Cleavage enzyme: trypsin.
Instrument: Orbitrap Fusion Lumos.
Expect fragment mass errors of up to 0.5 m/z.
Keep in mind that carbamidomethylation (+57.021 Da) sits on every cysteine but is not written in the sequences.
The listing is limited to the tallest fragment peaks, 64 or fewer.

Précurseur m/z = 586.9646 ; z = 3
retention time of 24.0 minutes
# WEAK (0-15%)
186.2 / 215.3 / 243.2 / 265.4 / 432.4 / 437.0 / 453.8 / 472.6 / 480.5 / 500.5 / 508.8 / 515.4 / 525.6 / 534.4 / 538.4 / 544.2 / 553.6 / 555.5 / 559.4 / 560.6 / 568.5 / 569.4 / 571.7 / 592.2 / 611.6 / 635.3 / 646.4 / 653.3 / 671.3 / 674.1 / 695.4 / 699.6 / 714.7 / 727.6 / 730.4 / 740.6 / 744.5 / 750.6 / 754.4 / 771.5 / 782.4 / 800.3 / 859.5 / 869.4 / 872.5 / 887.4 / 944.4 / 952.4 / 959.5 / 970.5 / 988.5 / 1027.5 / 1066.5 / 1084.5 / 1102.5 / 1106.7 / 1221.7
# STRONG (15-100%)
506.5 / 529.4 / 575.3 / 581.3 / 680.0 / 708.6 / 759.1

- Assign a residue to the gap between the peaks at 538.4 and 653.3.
  The observed gap, 114.9, agrees with the residue mass of aspartate (D), 115.0.

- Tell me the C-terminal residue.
  Residue: arginine (R).

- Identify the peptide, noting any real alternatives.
  ELTGHDFSTGGKPGVTR, 99%

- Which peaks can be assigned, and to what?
  581.3  precursor-H2O+++
529.4  y5+
759.1  y15++
506.5  y15+++
708.6  y14++
680.0  y13++
1102.5  b11+
611.6  y12++
771.5  y8+
1084.5  b11-H2O+
544.2  y16+++
265.4  y5++
714.7  y7+
215.3  a2+
472.6  y14+++
453.8  y13+++
988.5  b9+
800.3  b7+
782.4  b7-H2O+
1027.5  b10-H2O+
959.5  y10+
869.4  b8-H2O+
432.4  y4+
538.4  b5+
887.4  b8+
635.3  b6-H2O+
970.5  b9-H2O+
872.5  y9+
480.5  y10++
1106.7  y11+
243.2  b2+
437.0  y9++
1221.7  y12+
653.3  b6+

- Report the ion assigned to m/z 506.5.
  The identity of the m/z 506.5 peak is y15+++: the last 15 residues (TGHDFSTGGKPGVTR), charge 3+.